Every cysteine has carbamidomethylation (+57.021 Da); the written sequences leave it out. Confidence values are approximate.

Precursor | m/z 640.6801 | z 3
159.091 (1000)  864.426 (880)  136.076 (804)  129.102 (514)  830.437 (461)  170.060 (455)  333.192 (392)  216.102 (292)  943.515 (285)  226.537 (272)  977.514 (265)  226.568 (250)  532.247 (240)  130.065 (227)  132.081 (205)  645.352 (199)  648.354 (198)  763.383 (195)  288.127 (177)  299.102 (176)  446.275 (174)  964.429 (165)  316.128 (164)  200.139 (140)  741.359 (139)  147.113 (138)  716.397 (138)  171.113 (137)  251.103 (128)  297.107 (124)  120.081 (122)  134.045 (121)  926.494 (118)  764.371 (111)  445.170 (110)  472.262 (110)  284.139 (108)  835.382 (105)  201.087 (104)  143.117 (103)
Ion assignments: 147.11 (y1 +K), 333.19 (y2 +W), 446.28 (y3 +L), 648.35 (y5 +AM), 763.38 (y6 +D), 864.43 (y7 +T), 977.51 (y8 +I), 645.35 (b6), 716.40 (b7 +A), 830.44 (b8 +N), 943.52 (b9 +L), 472.26 (b9 2+), 129.10 (y1-H2O), 926.49 (b9-NH3), 159.09 (Imm-W)
Call: SKTTNLANLITDAMLWK
Confidence in the match: firm, 99%
PTMs: none
Calculated mass: 1919.0186 Da
Error: -0.1 ppm
Bond coverage: 10 of 16

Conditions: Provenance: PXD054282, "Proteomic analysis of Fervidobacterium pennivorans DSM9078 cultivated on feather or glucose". The sample was taken from Fervidobacterium pennivorans DSM 9078. Sample conditions: strain: DSM 9078; genome: CP003260. Cleavage enzyme: trypsin. Mass spectrometer: Orbitrap Exploris 480.